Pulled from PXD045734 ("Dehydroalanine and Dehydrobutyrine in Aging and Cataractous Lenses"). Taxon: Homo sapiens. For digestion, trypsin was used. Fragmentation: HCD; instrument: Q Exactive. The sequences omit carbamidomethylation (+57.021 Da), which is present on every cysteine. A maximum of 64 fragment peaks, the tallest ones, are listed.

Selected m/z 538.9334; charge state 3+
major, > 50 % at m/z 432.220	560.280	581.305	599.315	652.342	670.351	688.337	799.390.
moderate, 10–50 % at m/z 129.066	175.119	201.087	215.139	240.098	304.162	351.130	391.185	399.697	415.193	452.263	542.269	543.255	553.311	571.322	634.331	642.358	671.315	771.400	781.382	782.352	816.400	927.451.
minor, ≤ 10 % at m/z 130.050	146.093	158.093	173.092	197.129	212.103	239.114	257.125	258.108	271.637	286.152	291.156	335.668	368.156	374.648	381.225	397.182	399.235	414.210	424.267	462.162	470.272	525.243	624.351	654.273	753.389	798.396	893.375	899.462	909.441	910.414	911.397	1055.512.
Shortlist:
#1 EIRAEAEQQQQER (almost certain)
Theoretical neutral mass: 1613.7758 Da
Precursor error: +1.6 ppm
Matched intensity: 83%
Cleavages seen: 10 of 12
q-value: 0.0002
Species: Homo sapiens
Interpreted peaks:
mz,ion
158.093,y1-17
173.092,internal AE-28
175.119,y1
201.087,internal AE
215.139,a2
240.098,internal EQ-18
257.125,internal QQ
258.108,internal EQ
271.637,y4-18(2+)
286.152,y2-18
291.156,b5-18(2+)
304.162,y2
335.668,y5-18(2+)
381.225,b3-18
399.235,b3
399.697,y6-18(2+)
414.210,y3-18
415.193,y3-17
432.220,y3
452.263,b4-18
470.272,b4
542.269,y4-18
543.255,y4-17
560.280,y4
571.322,a5
581.305,b5-18
599.315,b5
642.358,a6
652.342,b6-18
670.351,b6
671.315,y5-17
688.337,y5
771.400,a7
781.382,b7-18
799.390,b7
816.400,y6
899.462,a8
909.441,b8-18
927.451,b8
1055.512,b9